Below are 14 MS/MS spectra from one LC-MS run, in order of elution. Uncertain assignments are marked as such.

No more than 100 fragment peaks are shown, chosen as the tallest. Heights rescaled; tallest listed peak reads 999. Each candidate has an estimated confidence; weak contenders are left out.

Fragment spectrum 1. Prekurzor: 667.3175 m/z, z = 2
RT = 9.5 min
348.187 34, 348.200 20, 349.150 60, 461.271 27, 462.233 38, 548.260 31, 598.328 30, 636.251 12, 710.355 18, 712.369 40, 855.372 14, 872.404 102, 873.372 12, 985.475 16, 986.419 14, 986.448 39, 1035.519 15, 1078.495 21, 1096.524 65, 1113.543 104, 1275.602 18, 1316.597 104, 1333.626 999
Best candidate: GYQIC(+57.02)NHINSK
Confidence: 0.99
Next best: nothing close
Error: -3.0 ppm
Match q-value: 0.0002
Species: Akkermansia muciniphila
Identified fragments: 348.187: y3, 461.271: y4, 598.328: y5, 712.369: y6, 872.404: y7, 985.475: y8, 1113.543: y9, 349.150: b3, 462.233: b4, 873.372: b7, 986.448: b8, 1096.524: y9-17, 1333.626: p

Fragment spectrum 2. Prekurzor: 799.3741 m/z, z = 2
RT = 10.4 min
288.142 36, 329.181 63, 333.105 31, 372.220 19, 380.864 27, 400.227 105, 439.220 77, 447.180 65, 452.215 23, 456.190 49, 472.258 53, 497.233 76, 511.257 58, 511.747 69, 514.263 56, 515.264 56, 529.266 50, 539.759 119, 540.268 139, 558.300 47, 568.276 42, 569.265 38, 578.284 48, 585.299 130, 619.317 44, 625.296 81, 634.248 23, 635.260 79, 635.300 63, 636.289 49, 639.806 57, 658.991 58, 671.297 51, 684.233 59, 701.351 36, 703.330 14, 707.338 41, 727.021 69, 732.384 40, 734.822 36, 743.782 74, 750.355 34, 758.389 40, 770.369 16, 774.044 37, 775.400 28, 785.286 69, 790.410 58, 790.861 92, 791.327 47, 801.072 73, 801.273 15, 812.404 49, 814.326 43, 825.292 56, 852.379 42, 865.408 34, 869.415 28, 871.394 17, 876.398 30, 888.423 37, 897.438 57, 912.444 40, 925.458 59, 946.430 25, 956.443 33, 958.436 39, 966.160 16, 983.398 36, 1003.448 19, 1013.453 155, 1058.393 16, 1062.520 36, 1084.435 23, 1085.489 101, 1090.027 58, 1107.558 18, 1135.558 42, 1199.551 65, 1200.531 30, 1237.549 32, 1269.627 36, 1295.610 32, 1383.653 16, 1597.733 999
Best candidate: SGALANAGSYAGTDTNK
Confidence: 0.99
Next best: nothing close
Error: -2.7 ppm
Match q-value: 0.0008
Species: Akkermansia muciniphila
Identified fragments: 578.284: y5, 635.300: y6, 869.415: y8, 956.443: y9, 1013.453: y10, 329.181: b4, 400.227: b5, 514.263: b6, 585.299: b7, 852.379: y8-17, 497.233: b6-17, 568.276: b7-17, 625.296: b8-17, 946.430: b11-17, 1003.448: b12-17, 790.861: p-17(2+)

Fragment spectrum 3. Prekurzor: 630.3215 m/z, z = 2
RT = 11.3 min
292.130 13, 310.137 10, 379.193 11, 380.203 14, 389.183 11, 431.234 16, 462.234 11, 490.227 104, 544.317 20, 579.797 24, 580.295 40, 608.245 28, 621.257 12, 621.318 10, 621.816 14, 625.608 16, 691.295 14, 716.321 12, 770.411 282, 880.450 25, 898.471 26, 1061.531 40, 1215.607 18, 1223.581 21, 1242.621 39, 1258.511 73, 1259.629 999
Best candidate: TPYQPEIAQGR
Confidence: 0.99
Next best: nothing close
Error: -1.7 ppm
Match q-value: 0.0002
Species: Akkermansia muciniphila
Identified fragments: 431.234: y4, 544.317: y5, 770.411: y7, 898.471: y8, 1061.531: y9, 579.797: y10(2+), 490.227: b4, 716.321: b6, 462.234: a4, 621.318: p-18(2+), 1259.629: p, 389.183: internal PYQ, 621.816: p-18(2+)+i

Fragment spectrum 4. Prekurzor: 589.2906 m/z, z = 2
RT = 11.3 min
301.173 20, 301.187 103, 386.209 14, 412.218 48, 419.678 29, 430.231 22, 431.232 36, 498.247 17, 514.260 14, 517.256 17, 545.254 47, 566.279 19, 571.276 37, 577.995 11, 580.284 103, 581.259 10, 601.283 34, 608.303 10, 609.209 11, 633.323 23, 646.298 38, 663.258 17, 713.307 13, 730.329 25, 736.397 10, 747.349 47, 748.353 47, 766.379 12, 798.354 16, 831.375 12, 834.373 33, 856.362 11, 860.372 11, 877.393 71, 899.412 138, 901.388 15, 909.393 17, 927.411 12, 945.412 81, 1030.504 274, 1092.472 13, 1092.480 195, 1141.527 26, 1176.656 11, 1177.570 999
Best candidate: FLT(-18.01)STTDEPGK
Confidence: 0.65
Next best: FLTS(-18.01)TTDEPGK (prob. 0.20)
Too few site-determining ions to place the modification firmly.
Species: Akkermansia muciniphila
Identified fragments (first sequence): 301.187: y3, 430.231: y4, 545.254: y5, 646.298: y6, 747.349: y7, 834.373: y8, 1030.504: y10, 431.232: b4, 633.323: b6, 748.353: b7, 877.393: b8, 412.218: y4-18, 899.412: y9-18, 514.260: b5-18, 730.329: b7-18, 580.284: p-18(2+), 1177.570: p

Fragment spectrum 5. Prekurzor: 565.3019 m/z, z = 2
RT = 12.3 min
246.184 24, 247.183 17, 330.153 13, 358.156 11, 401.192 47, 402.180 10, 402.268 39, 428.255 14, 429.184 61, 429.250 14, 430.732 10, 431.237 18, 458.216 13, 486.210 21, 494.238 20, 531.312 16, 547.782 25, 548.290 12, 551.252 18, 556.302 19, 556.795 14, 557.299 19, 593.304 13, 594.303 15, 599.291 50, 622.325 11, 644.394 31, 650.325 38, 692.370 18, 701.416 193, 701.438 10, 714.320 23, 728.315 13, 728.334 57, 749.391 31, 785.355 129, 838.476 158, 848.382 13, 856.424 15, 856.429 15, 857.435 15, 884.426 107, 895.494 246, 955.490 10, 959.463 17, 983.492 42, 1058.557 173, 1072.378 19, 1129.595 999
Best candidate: AYGHGLEGVVK
Confidence: 0.99
Next best: nothing close
Error: -3.1 ppm
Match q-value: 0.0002
Species: Akkermansia muciniphila
Identified fragments: 246.184: y2, 402.268: y4, 531.312: y5, 644.394: y6, 701.416: y7, 838.476: y8, 895.494: y9, 1058.557: y10, 429.184: b4, 486.210: b5, 599.291: b6, 728.334: b7, 785.355: b8, 884.426: b9, 983.492: b10, 401.192: a4, 458.216: a5, 856.429: a9, 556.302: p-18(2+), 556.795: p-17(2+), 1129.595: p, 857.435: a9+i

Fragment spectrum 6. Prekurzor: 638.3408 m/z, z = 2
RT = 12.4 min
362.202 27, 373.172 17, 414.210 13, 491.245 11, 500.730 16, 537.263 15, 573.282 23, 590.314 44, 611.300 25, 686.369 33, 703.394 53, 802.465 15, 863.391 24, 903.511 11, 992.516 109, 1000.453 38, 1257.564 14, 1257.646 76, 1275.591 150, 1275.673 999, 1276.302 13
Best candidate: KDETVIVEGSAK
Confidence: 0.90
Next best: nothing close
Error: -3.7 ppm
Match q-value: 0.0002
Species: Akkermansia muciniphila
Identified fragments: 362.202: y4, 491.245: y5, 590.314: y6, 703.394: y7, 802.465: y8, 903.511: y9, 373.172: b3, 573.282: b5, 686.369: b6, 1275.673: p

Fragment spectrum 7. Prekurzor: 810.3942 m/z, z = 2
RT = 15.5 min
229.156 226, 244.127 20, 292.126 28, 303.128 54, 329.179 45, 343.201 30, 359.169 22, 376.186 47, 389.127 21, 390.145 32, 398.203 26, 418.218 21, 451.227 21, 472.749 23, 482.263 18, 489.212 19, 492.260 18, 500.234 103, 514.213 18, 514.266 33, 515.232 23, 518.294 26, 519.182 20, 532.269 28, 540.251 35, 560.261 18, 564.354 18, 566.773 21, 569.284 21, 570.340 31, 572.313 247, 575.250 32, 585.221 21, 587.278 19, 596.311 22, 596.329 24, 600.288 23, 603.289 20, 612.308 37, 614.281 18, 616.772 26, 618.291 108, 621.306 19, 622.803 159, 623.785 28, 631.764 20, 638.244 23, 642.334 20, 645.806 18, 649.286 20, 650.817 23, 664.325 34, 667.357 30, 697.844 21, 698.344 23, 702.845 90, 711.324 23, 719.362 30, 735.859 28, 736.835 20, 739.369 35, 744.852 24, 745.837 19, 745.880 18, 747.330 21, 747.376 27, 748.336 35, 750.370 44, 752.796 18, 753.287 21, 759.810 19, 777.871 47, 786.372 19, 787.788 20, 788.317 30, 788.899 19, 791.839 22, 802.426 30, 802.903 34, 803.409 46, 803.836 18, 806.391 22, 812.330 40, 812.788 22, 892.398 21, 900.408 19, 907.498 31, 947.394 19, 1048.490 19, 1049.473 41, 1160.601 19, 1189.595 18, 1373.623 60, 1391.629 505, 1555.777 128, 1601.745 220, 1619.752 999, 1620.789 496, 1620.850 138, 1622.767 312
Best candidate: SGGTIRPGFEGGQM(+15.99)PL
Confidence: 0.80
Next best: nothing close
Identified fragments: 229.156: y2, 376.186: y3, 618.291: y6, 747.330: y7, 1048.490: y10, 303.128: b4, 572.313: b6, 622.803: b13(2+), 1391.629: b14, 744.852: b15(2+), 650.817: y12-17(2+), 398.203: b5-18, 614.281: b13-17(2+), 1373.623: b14-18, 329.179: internal GGTI, 390.145: internal GGQM(+15.99)

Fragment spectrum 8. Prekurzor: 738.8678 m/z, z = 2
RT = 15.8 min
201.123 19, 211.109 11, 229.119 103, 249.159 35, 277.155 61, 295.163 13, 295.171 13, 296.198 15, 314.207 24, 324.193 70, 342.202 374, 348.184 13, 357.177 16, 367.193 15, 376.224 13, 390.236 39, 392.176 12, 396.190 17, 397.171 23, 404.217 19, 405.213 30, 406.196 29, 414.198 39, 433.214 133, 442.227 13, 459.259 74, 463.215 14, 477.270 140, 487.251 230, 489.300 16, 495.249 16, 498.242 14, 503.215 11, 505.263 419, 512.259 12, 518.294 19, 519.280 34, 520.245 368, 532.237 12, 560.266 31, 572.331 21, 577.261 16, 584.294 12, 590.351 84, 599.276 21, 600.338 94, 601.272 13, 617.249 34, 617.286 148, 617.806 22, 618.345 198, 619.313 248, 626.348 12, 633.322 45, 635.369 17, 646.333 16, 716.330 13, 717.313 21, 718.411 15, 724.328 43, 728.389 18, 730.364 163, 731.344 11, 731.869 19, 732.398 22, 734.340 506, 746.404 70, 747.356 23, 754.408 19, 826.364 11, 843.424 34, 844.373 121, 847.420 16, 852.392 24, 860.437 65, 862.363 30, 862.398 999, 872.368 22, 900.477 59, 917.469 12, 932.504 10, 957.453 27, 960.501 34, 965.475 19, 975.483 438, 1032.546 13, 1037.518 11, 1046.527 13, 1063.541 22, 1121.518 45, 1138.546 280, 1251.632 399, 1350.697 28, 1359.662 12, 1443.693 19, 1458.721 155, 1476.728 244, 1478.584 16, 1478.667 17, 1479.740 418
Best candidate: no confident match

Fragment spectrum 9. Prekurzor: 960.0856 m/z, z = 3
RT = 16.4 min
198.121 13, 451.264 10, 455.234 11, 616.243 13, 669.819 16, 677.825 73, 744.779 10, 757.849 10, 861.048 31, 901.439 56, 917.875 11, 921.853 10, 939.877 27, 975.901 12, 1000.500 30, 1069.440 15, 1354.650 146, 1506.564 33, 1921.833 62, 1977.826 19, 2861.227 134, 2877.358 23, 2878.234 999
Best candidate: ETSPMSMHQSFTC(+57.02)PQEVGTYEIYR
Confidence: 0.55
Next best: nothing close
Identified fragments: 451.264: y3, 901.439: y7, 1000.500: y8, 1354.650: y11, 677.825: y11(2+), 757.849: y12(2+), 939.877: b16(2+), 1977.826: b17, 1506.564: b13-18, 2878.234: p

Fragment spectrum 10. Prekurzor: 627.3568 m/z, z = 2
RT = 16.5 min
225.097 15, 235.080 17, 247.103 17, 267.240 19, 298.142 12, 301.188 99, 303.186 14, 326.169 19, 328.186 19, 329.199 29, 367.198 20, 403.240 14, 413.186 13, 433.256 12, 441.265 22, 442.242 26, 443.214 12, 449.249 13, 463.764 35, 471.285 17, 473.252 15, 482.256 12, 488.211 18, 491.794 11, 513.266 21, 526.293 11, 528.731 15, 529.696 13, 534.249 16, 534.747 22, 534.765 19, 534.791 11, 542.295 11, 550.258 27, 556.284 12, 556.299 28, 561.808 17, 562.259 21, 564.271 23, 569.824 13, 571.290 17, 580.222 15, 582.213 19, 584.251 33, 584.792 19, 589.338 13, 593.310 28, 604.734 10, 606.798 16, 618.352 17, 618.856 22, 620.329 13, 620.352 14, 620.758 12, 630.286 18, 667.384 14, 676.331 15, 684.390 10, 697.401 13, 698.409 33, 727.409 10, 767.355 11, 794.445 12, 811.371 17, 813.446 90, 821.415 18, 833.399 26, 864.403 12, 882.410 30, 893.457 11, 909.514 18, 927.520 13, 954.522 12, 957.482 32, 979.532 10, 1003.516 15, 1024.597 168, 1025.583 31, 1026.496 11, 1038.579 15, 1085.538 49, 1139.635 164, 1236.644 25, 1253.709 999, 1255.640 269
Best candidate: LDVLDKPATPGK
Confidence: 0.60
Next best: nothing close
Identified fragments: 301.188: y3, 698.409: y7, 813.446: y8, 463.764: y9(2+), 1025.583: y10, 328.186: b3, 441.265: b4, 556.299: b5, 684.390: b6, 909.514: y9-17, 561.808: y11-18(2+), 618.352: p-18(2+), 618.856: p-17(2+), 1253.709: p

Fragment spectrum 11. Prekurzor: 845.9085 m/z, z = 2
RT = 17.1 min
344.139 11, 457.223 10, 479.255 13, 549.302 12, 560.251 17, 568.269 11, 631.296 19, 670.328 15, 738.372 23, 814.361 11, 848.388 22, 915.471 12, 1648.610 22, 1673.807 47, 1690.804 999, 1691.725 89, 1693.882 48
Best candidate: TDTLEGFKENVIMGH
Confidence: 0.90
Next best: nothing close
Error: -0.5 ppm
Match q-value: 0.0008
Species: Akkermansia muciniphila
Identified fragments: 344.139: y3, 457.223: y4, 670.328: y6, 560.251: b5, 568.269: b10(2+), 1690.804: p

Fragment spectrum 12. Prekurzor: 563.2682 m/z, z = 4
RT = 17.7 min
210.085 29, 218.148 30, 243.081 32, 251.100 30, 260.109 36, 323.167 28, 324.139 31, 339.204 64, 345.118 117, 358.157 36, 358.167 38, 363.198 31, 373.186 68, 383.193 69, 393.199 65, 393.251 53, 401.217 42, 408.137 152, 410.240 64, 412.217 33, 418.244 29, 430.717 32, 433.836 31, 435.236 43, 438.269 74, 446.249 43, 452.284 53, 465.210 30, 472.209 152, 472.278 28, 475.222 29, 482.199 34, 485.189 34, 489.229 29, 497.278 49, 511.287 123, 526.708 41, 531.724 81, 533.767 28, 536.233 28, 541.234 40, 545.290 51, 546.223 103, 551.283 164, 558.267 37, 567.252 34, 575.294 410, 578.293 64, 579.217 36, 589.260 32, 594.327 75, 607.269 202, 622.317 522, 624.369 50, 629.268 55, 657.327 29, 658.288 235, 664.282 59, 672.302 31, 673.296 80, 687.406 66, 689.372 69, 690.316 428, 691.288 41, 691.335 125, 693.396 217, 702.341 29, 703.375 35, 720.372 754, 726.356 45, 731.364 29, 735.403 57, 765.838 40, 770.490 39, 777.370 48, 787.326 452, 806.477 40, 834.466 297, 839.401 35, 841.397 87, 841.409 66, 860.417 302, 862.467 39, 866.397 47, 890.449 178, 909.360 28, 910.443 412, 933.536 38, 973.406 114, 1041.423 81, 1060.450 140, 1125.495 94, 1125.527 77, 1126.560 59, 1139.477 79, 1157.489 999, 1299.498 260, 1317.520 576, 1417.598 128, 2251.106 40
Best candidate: (-18.01)-EVKPDAVIVC(+57.02)PSWEWHC(+57.02)R
Confidence: 0.70
Next best: nothing close
Identified fragments: 472.209: y3, 658.288: y4, 787.326: y5, 973.406: y6, 1060.450: y7, 1157.489: y8, 1317.520: y9, 339.204: b3, 551.283: b5, 622.317: b6, 834.466: b8, 933.536: b9, 1139.477: y8-18, 1299.498: y9-18, 841.397: y13-18(2+), 418.244: b4-18, 703.375: b7-18, 806.477: a8, 1125.527: p(2+), 373.186: internal IVC(+57.02), 383.193: internal PDAV, 412.217: internal KPDA

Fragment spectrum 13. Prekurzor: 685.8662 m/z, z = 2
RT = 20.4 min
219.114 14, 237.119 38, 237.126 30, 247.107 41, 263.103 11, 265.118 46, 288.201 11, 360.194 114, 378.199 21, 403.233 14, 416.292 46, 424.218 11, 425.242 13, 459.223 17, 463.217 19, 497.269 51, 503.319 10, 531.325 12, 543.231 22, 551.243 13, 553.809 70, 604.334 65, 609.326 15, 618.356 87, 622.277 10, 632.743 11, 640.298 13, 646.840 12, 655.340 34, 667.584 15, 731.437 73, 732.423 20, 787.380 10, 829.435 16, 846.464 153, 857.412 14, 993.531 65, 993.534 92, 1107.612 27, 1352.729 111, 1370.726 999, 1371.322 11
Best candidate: YTLFDLSDKLR
Confidence: 0.99
Next best: nothing close
Error: -4.6 ppm
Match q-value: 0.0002
Species: Akkermansia muciniphila
Identified fragments: 288.201: y2, 416.292: y3, 531.325: y4, 618.356: y5, 731.437: y6, 846.464: y7, 993.534: y8, 497.269: y8(2+), 553.809: y9(2+), 604.334: y10(2+), 265.118: b2, 378.199: b3, 640.298: b5, 829.435: y7-17, 247.107: b2-18, 360.194: b3-18, 622.277: b5-18, 237.126: a2, 1370.726: p, 463.217: internal FDLS

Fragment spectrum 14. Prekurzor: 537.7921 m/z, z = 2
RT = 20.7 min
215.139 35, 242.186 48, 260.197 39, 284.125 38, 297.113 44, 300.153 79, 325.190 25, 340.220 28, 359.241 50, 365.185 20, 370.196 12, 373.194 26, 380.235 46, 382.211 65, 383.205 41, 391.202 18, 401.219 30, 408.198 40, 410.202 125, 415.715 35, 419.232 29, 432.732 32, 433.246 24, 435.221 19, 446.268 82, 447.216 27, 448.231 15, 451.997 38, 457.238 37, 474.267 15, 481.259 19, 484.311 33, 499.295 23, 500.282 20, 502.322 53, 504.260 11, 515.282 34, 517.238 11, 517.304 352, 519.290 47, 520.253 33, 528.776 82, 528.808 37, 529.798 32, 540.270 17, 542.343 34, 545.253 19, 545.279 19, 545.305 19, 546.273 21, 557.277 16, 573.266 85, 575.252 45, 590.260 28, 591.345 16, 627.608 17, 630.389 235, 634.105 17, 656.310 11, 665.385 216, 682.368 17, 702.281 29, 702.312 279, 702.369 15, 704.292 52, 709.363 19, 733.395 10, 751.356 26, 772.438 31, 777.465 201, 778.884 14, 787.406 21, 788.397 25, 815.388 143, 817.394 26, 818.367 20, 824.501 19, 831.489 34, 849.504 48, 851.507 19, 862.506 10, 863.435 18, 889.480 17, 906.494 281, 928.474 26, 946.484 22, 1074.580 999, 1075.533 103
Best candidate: QD(-18.01)ALYELLK
Confidence: 0.85
Next best: nothing close
Error: -5.6 ppm
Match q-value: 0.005
Species: Akkermansia muciniphila
Identified fragments: 260.197: y2, 502.322: y4, 665.385: y5, 849.504: y7, 410.202: b4, 573.266: b5, 702.312: b6, 815.388: b7, 928.474: b8, 242.186: y2-18, 484.311: y4-18, 831.489: y7-18, 1074.580: p

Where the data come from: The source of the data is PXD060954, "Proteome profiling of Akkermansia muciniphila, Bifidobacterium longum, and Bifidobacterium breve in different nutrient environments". The analysed material came from Akkermansia muciniphila ATCC BAA-835. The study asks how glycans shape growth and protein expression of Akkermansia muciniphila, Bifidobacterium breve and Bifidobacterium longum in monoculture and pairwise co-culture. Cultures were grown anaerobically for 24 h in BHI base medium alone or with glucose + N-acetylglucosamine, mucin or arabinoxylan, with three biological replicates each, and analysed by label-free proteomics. The protease here was trypsin. Recorded on timsTOF Pro.